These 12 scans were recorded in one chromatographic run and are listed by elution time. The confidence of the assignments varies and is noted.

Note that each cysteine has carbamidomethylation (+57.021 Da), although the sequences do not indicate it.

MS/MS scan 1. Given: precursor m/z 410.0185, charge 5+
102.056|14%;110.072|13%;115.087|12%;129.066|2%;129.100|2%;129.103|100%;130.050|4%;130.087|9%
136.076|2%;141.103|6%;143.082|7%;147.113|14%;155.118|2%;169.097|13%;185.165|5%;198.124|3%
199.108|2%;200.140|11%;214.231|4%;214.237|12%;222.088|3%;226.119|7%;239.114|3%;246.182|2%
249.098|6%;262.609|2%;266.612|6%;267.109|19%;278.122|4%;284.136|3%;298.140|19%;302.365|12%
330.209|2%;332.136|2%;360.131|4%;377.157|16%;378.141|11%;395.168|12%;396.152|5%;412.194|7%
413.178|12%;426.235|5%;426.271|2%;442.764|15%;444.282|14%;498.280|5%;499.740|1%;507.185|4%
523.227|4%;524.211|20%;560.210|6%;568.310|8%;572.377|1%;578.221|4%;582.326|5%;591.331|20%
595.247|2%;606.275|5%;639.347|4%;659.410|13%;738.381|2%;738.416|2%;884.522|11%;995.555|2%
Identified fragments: {"147.113": "y1", "246.182": "y2", "444.282": "y4", "572.377": "y5", "659.410": "y6", "330.209": "y6²⁺", "884.522": "y8", "442.764": "y8²⁺", "591.331": "y11²⁺", "267.109": "b2", "396.152": "b3", "524.211": "b4", "262.609": "b4²⁺", "595.247": "b5", "129.103": "y1-H2O", "130.087": "y1-NH3", "426.271": "y4-H2O", "995.555": "y9-H2O", "498.280": "y9-H2O²⁺", "582.326": "y11-H2O²⁺", "249.098": "b2-H2O", "378.141": "b3-H2O", "507.185": "b4-NH3", "578.221": "b5-NH3", "239.114": "a2", "298.140": "int(PAE)", "426.235": "int(KPAE)", "639.347": "int(PQSKPT)", "102.056": "Imm-E", "110.072": "Imm-H"}
Suggested sequence: HEQ(deam)QAAAKPAEPQSKPTVK (65%) / HEQQ(deam)AAAKPAEPQSKPTVK (30%)
Neutral mass: 2045.056 Da

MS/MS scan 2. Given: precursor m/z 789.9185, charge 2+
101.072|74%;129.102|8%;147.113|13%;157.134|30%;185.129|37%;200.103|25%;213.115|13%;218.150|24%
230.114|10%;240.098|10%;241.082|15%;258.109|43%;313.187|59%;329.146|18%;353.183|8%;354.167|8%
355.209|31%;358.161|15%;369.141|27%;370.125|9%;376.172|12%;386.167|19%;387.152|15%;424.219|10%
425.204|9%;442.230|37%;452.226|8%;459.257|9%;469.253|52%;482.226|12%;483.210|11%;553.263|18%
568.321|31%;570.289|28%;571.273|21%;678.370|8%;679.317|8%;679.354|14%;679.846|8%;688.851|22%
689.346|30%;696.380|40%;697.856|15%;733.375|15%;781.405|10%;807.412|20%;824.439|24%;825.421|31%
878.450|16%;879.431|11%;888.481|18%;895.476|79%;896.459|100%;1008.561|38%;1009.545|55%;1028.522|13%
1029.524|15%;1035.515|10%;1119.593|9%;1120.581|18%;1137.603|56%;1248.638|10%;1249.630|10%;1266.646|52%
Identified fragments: {"147.113": "y1", "218.150": "y2", "355.209": "y3", "469.253": "y4", "568.321": "y5", "696.380": "y6", "825.421": "y7", "896.459": "y8", "1009.545": "y9", "1137.603": "y10", "1266.646": "y11", "697.856": "y12²⁺", "733.375": "y13²⁺", "185.129": "b2", "313.187": "b3", "442.230": "b4", "570.289": "b5", "129.102": "y1-H2O", "452.226": "y4-NH3", "679.354": "y6-NH3", "879.431": "y8-NH3", "1120.581": "y10-NH3", "1248.638": "y11-H2O", "1249.630": "y11-NH3", "688.851": "y12-H2O²⁺", "689.346": "y12-NH3²⁺", "424.219": "b4-H2O", "425.204": "b4-NH3", "553.263": "b5-NH3", "157.134": "a2", "781.405": "prec-NH3²⁺", "200.103": "int(AQ)", "230.114": "int(QE-CO)", "240.098": "int(QE-H2O)", "258.109": "int(QE)", "329.146": "int(AQE)", "386.167": "int(QEQ)", "101.072": "Imm-Q"}
Suggested sequence: LAQEQIAQ(deam)QVNHAK (75%) / LAQEQ(deam)IAQQVNHAK (20%)
Neutral mass: 1577.822 Da

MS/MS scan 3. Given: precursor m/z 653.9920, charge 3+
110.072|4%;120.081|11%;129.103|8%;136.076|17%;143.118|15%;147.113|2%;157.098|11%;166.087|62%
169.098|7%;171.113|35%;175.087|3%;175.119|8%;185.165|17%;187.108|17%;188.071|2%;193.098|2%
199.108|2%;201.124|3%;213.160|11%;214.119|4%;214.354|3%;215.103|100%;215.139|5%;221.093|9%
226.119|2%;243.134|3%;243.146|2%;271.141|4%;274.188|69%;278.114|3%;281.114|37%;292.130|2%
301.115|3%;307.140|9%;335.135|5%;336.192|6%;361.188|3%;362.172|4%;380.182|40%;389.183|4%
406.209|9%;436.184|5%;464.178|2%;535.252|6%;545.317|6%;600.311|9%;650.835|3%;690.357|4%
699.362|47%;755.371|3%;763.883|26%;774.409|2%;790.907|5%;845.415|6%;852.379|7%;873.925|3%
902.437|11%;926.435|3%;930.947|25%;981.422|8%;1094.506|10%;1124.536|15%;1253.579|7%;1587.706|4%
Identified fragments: no assignments
Suggested sequence: no confident match
Neutral mass: 1958.954 Da

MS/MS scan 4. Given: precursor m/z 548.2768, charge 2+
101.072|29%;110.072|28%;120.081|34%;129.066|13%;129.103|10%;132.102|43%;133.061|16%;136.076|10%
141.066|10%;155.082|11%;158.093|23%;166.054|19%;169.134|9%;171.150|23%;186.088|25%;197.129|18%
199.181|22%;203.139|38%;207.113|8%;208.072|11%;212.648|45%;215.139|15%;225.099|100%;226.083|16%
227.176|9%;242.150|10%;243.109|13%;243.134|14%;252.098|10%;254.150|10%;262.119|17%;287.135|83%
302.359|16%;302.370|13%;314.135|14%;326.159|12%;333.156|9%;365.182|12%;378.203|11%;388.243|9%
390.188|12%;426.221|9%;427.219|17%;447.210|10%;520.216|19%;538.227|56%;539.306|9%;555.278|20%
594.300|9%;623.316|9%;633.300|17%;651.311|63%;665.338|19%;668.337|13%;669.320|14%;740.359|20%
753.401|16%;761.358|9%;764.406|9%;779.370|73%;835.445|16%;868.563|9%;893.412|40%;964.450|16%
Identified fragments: {"132.102": "y1", "203.139": "y2", "225.099": "b2", "538.227": "b5", "651.311": "b6", "326.159": "b6²⁺", "779.370": "b7", "390.188": "b7²⁺", "893.412": "b8", "447.210": "b8²⁺", "964.450": "b9", "520.216": "b5-H2O", "633.300": "b6-H2O", "761.358": "b7-H2O", "623.316": "a6", "314.135": "int(PSE)", "427.219": "int(PSEL)", "555.278": "int(PSELQ)", "669.320": "int(PSELQN)", "101.072": "Imm-Q", "110.072": "Imm-H"}
Suggested sequence: SHPSELQNAL (99%)
Neutral mass: 1094.539 Da; Order not shown by the fragments: S1-H2, P3-E5

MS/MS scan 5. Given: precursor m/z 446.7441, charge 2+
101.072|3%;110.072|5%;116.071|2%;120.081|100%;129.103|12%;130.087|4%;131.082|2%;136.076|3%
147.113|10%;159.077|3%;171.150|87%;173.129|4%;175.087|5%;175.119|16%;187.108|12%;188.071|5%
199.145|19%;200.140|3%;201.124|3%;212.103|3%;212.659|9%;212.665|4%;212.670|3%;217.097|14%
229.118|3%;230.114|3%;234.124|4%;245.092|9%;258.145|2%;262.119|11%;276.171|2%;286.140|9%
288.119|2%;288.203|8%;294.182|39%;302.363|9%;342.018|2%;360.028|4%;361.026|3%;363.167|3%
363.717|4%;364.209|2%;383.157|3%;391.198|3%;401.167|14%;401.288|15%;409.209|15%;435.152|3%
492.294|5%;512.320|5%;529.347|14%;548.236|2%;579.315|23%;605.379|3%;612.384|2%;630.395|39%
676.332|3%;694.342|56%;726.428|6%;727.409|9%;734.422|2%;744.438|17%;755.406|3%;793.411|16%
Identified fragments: {"147.113": "y1", "294.182": "y2", "409.209": "y3", "579.315": "y5", "694.342": "y6", "793.411": "y7", "199.145": "b2", "129.103": "y1-H2O", "130.087": "y1-NH3", "276.171": "y2-H2O", "391.198": "y3-H2O", "676.332": "y6-H2O", "171.150": "a2", "201.124": "int(ID-CO)", "229.118": "int(ID)", "286.140": "int(DGI)", "401.167": "int(DGID)", "120.081": "Imm-F"}
Suggested sequence: VVDGIDFK (99%)
Neutral mass: 891.474 Da; Order not shown by the fragments: G4-I5

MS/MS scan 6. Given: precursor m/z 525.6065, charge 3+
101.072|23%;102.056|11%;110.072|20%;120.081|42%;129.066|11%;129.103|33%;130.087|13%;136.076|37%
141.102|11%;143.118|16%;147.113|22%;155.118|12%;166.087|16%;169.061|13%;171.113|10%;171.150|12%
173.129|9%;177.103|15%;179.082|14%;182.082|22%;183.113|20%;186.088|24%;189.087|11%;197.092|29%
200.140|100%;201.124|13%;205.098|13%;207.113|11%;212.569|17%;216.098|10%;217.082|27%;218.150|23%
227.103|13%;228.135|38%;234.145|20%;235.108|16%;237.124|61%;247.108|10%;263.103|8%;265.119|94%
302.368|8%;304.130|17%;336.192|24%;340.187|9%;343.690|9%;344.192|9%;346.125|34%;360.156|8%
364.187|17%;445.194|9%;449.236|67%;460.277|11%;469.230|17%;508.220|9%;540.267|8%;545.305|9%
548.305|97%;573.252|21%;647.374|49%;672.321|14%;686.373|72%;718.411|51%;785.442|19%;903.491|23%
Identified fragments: {"147.113": "y1", "234.145": "y2", "449.236": "y4", "548.305": "y5", "647.374": "y6", "718.411": "y7", "903.491": "y9", "228.135": "b2", "573.252": "b5", "672.321": "b6", "129.103": "y1-H2O", "130.087": "y1-NH3", "344.192": "y3-H2O", "200.140": "a2", "346.125": "int(SEQ(deam))", "445.194": "int(SEQ(deam)V)", "101.072": "Imm-Q", "102.056": "Imm-E"}
Suggested sequence: NISEQ(deam)VGQAVVSQSK (70%) / N(deam)ISEQVGQAVVSQSK (10%) / something else (20%)
Neutral mass: 1573.798 Da

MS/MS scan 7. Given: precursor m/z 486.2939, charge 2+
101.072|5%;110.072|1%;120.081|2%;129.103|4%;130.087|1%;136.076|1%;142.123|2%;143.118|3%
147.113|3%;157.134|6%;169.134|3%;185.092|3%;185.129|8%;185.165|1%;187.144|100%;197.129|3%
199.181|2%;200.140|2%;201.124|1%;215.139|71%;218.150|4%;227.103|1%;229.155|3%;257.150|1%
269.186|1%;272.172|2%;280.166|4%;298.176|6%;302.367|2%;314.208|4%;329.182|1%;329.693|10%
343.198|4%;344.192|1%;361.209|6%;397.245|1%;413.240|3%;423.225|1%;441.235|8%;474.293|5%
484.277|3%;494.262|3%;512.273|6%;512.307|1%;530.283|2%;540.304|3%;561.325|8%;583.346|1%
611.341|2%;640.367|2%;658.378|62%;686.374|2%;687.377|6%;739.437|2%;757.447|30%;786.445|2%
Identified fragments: {"147.113": "y1", "218.150": "y2", "361.209": "y3", "474.293": "y4", "561.325": "y5", "658.378": "y6", "329.693": "y6²⁺", "757.447": "y7", "215.139": "b2", "314.208": "b3", "129.103": "y1-H2O", "130.087": "y1-NH3", "200.140": "y2-H2O", "201.124": "y2-NH3", "343.198": "y3-H2O", "640.367": "y6-H2O", "739.437": "y7-H2O", "197.129": "b2-H2O", "187.144": "a2", "185.092": "int(PS)", "229.155": "int(LE(me)-CO)", "257.150": "int(LE(me))", "280.166": "int(PSL-H2O)", "298.176": "int(PSL)", "397.245": "int(IVPS)", "441.235": "int(PSLE(me))", "512.273": "int(PSLE(me)A)"}
Suggested sequence: TIVPSLE(me)AK (90%)
Neutral mass: 970.573 Da; Order not shown by the fragments: T1-I2

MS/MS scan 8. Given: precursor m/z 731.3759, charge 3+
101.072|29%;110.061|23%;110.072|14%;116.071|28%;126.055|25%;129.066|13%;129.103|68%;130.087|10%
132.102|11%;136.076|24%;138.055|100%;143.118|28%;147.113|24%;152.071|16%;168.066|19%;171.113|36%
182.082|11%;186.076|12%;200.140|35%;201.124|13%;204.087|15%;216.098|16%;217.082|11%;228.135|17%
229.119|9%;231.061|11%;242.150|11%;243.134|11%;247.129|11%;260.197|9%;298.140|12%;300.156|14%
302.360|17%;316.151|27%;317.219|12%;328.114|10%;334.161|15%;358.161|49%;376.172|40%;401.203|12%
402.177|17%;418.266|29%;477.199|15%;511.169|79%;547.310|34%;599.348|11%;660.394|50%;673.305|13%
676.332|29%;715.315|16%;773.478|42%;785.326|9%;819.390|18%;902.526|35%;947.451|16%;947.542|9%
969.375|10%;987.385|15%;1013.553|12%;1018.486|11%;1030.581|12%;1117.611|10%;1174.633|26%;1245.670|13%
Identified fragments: {"147.113": "y1", "260.197": "y2", "317.219": "y3", "418.266": "y4", "547.310": "y5", "660.394": "y6", "773.478": "y7", "902.526": "y8", "1030.581": "y9", "1117.611": "y10", "1174.633": "y11", "1245.670": "y12", "200.140": "b2", "676.332": "b6", "819.390": "b7", "947.451": "b8", "1018.486": "b9", "129.103": "y1-H2O", "130.087": "y1-NH3", "201.124": "y4-NH3²⁺", "1013.553": "y9-NH3", "216.098": "int(AGS)", "401.203": "int(LETG)", "477.199": "int(PSYE)", "101.072": "Imm-Q", "136.076": "Imm-Y"}
Suggested sequence: KAPSYEE(me)QAGSQELLETGIK (85%) / something else (15%)
Neutral mass: 2191.106 Da; Order not shown by the fragments: K1-A2, P3-E6

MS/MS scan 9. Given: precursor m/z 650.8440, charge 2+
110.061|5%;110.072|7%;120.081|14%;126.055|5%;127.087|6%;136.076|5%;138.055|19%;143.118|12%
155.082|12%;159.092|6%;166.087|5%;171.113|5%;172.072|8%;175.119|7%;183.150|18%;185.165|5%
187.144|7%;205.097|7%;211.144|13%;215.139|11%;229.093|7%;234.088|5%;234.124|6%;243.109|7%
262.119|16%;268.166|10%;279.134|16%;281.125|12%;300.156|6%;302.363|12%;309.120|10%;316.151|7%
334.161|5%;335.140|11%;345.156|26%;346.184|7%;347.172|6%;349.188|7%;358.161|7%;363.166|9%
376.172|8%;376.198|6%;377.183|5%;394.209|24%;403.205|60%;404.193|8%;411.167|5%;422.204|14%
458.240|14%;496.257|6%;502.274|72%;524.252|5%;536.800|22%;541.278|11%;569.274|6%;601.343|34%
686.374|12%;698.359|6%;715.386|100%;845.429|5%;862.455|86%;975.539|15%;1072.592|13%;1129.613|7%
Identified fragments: {"175.119": "y1", "346.184": "y3", "403.205": "y4", "502.274": "y5", "601.343": "y6", "715.386": "y7", "862.455": "y8", "975.539": "y9", "1072.592": "y10", "536.800": "y10²⁺", "1129.613": "y11", "172.072": "b2", "229.093": "b3", "698.359": "y7-NH3", "845.429": "y8-NH3", "309.120": "b4-NH3", "422.204": "b5-NH3", "569.274": "b6-NH3", "127.087": "int(GP-CO)", "155.082": "int(GP)", "183.150": "int(PL-CO)", "211.144": "int(PL)", "234.124": "int(FN-CO)", "262.119": "int(FN)", "268.166": "int(GPL)", "120.081": "Imm-F"}
Suggested sequence: GNGPLFNVVGGNR (99%)
Neutral mass: 1299.673 Da; Order not shown by the fragments: G1-N2, G11-N12

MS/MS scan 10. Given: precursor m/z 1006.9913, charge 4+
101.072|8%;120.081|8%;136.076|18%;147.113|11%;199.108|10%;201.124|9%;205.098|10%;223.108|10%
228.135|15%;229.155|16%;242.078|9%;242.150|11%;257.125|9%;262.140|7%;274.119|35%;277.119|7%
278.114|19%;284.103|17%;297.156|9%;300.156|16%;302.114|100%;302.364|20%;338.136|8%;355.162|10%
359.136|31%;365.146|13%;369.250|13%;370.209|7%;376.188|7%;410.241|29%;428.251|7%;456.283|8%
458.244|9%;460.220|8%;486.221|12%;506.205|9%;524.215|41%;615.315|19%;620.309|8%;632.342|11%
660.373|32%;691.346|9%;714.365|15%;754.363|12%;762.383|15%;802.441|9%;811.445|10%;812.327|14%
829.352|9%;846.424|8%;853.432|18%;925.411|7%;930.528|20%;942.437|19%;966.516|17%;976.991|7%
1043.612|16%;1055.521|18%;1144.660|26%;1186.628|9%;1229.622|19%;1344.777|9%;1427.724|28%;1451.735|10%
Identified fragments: {"147.113": "y1", "262.140": "y2", "620.309": "y5", "691.346": "y6", "762.383": "y7", "1229.622": "y11", "615.315": "y11²⁺", "1427.724": "y13", "714.365": "y13²⁺", "355.162": "b3", "829.352": "b7", "942.437": "b8", "1055.521": "b9", "338.136": "b3-NH3", "812.327": "b7-NH3", "925.411": "b8-NH3", "101.072": "a1", "370.209": "int(IQQ)"}
Suggested sequence: QPEM(ox)QQALIQQLQNSQGQSNQAEPTPEQIAAMQVDK isolated at M+2 (85%) / something else (15%)
Neutral mass: 4023.936 Da (M+2 peak); Order not shown by the fragments: Q1-E3, M4-A7, Q10-E23, P24-T25, P26-I29, M32-V34

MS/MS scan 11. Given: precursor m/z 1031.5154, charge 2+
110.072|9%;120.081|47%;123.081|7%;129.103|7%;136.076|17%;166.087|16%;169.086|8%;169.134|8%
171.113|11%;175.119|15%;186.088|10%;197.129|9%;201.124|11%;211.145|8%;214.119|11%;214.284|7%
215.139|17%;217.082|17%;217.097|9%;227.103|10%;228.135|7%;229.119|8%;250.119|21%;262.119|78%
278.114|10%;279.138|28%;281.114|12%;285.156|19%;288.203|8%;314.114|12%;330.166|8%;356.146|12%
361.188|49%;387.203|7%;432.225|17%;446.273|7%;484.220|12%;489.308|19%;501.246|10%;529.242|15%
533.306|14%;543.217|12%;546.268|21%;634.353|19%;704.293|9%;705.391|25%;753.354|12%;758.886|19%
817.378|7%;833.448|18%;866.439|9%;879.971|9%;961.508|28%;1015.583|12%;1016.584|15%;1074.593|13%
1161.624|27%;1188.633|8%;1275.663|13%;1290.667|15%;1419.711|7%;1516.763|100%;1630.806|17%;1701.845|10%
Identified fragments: {"175.119": "y1", "288.203": "y2", "446.273": "y4", "533.306": "y5", "634.353": "y6", "705.391": "y7", "833.448": "y8", "961.508": "y9", "1074.593": "y10", "1161.624": "y11", "1290.667": "y12", "1419.711": "y13", "1516.763": "y14", "758.886": "y14²⁺", "1630.806": "y15", "1701.845": "y16", "262.119": "b2", "361.188": "b3", "432.225": "b4", "546.268": "b5", "529.242": "b5-NH3", "171.113": "int(VA)", "186.088": "int(AN)", "201.124": "int(SL)", "214.119": "int(NV)", "217.082": "int(ES)", "227.103": "int(PE)", "285.156": "int(NVA)", "330.166": "int(ESL)", "356.146": "int(PEE)", "120.081": "Imm-F"}
Suggested sequence: FNVANPEESLQQATSSALR (99%)
Neutral mass: 2061.016 Da; Order not shown by the fragments: F1-N2, S16-A17

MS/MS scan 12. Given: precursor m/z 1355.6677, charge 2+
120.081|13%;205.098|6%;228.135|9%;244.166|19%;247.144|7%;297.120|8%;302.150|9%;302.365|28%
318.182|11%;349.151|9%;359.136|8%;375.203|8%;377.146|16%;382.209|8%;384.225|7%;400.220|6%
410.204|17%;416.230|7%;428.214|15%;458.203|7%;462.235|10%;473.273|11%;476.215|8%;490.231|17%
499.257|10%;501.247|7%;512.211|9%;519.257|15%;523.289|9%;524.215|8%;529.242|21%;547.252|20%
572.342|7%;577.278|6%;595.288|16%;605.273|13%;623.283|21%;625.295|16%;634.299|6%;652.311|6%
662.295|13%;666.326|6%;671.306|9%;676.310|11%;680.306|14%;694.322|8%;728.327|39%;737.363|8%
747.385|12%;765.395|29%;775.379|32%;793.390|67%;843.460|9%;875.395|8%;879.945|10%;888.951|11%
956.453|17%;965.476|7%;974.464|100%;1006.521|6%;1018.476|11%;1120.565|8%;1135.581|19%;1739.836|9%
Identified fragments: {"244.166": "y2", "473.273": "y5", "572.342": "y6", "843.460": "y9", "1006.521": "y10", "1120.565": "y11", "428.214": "b5", "384.225": "y4-H2O", "297.120": "b4-H2O", "410.204": "b5-H2O", "523.289": "b6-H2O", "400.220": "a5", "228.135": "int(GGL)", "375.203": "int(FLN)", "490.231": "int(DFLN)", "120.081": "Imm-F"}
Suggested sequence: EAGGLISDVQGGEDFLNYGDVVAGTPK isolated at M+2 (90%)
Neutral mass: 2709.321 Da (M+2 peak); Order not shown by the fragments: E1-L5, I6-L16, G19-V21, A23-T25, P26-K27

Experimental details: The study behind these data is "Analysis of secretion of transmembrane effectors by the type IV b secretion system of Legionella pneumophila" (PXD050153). The sample under study is from Legionella pneumophila. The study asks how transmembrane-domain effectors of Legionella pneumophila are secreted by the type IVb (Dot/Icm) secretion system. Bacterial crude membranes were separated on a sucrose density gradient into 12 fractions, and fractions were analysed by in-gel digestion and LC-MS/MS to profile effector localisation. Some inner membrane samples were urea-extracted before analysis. The digestion used trypsin. The fragmentation method was HCD, and the measurements were made on Q Exactive.